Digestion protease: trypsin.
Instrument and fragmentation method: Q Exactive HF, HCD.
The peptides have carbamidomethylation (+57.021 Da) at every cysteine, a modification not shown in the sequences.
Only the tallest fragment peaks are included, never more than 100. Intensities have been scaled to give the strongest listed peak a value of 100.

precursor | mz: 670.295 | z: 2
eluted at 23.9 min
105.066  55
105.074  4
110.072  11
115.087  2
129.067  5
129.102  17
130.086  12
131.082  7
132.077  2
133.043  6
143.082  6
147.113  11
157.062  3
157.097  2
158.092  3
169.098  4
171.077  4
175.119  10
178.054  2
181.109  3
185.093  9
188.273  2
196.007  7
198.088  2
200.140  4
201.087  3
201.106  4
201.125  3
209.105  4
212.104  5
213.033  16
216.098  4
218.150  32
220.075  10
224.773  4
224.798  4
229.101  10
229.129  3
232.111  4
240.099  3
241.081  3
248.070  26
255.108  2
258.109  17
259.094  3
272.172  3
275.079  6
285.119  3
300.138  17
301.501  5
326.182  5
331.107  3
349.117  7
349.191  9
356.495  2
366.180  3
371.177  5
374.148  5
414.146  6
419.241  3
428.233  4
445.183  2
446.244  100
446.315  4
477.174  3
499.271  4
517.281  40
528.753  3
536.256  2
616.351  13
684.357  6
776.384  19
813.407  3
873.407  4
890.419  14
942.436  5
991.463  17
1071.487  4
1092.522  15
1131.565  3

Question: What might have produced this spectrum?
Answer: {"SCTTNCVAPMAK": "very high"}

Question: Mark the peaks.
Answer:
147.113	y(1) +K
218.150	y(2) +A
349.191	y(3) +M
446.244	y(4) +P
517.281	y(5) +A
616.351	y(6) +V
776.384	y(7) +C
890.419	y(8) +N
991.463	y(9) +T
1092.522	y(10) +T
248.070	b(2) +SC
349.117	b(3) +T
129.102	y(1)-H2O
130.086	y(1)-NH3
200.140	y(2)-H2O
201.125	y(2)-NH3
428.233	y(4)-H2O
873.407	y(8)-NH3
331.107	b(3)-H2O
220.075	a(2)
169.098	int. AP
198.088	int. TN-H2O
201.106	int. PM-CO
216.098	int. TN
229.101	int. PM
275.079	int. NC
300.138	int. APM
371.177	int. APMA
374.148	int. NCV
477.174	int. CTTN
133.043	Imm-C(cam)